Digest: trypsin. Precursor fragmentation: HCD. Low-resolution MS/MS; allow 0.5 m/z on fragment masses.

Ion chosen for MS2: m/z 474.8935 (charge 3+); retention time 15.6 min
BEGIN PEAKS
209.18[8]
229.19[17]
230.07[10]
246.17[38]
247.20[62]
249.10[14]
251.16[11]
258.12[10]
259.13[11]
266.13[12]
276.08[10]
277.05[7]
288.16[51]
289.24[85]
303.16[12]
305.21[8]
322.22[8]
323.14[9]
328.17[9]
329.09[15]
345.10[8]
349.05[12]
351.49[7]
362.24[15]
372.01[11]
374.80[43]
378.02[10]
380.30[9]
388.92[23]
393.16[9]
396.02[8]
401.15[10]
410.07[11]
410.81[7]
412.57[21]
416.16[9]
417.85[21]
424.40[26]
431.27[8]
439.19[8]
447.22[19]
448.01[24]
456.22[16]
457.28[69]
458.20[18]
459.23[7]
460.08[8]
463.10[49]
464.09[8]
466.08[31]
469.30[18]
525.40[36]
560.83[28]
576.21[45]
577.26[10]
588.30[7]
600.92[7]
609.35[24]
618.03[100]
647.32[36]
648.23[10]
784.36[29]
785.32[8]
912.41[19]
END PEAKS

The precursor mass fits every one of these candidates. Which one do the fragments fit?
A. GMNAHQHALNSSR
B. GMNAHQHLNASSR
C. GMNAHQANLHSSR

(A)

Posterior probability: 99%
Labelled peaks:
- y(3), 349.05
- y(4), 463.10
- y(5), 576.21
- y(6), 647.32
- y(7), 784.36
- y(7)(2+), 393.16
- y(8), 912.41
- y(9)(2+), 525.40
- y(10)(2+), 560.83
- y(11)(2+), 618.03
- b(3), 303.16
- b(7)(2+), 388.92
- b(8)(2+), 424.40
- y(4) 13C, 464.09
- y(5) 13C, 577.26
- y(6) 13C, 648.23
- y(7) 13C, 785.32